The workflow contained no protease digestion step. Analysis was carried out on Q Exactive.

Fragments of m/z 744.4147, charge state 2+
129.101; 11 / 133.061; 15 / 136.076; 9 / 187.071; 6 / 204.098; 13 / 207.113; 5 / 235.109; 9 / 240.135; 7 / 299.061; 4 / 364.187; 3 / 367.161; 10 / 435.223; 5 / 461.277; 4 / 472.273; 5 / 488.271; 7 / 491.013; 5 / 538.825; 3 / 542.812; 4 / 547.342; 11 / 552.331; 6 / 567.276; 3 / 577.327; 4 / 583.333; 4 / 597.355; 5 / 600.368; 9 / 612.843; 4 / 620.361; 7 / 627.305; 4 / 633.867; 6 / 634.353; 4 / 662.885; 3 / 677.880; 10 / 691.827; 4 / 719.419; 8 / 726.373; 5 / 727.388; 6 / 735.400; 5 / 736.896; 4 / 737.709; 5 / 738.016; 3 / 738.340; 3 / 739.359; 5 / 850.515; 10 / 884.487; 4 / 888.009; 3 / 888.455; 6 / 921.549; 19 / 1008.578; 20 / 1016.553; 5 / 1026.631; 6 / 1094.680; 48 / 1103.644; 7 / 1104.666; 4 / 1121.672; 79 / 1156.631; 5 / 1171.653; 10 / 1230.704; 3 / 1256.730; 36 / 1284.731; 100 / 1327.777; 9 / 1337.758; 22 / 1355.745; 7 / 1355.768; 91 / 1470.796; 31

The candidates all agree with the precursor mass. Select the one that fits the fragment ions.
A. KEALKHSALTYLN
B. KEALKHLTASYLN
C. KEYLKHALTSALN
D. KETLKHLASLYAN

Best fit: D
Matched b and y ion counts: 3 for A, 6 for B, 5 for C and 15 for D.

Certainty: 0.99
Peak identities:
133.061 y(1)
204.098 y(2)
367.161 y(3)
567.276 y(5)
888.455 y(8)
1016.553 y(9)
472.273 b(4)
600.368 b(5)
850.515 b(7)
921.549 b(8)
461.277 b(8)^2
1008.578 b(9)
1121.672 b(10)
1284.731 b(11)
1355.768 b(12)
187.071 y(2)-NH3
240.135 b(2)-H2O
719.419 b(6)-H2O
1103.644 b(10)-H2O
552.331 b(10)-H2O^2
633.867 b(11)-H2O^2
634.353 b(11)-NH3^2
1337.758 b(12)-H2O
1256.730 a(11)
1327.777 a(12)
735.400 precursor-H2O^2
207.113 YA-CO internal
235.109 YA internal
364.187 SLY internal
435.223 ASLY internal
136.076 Y immonium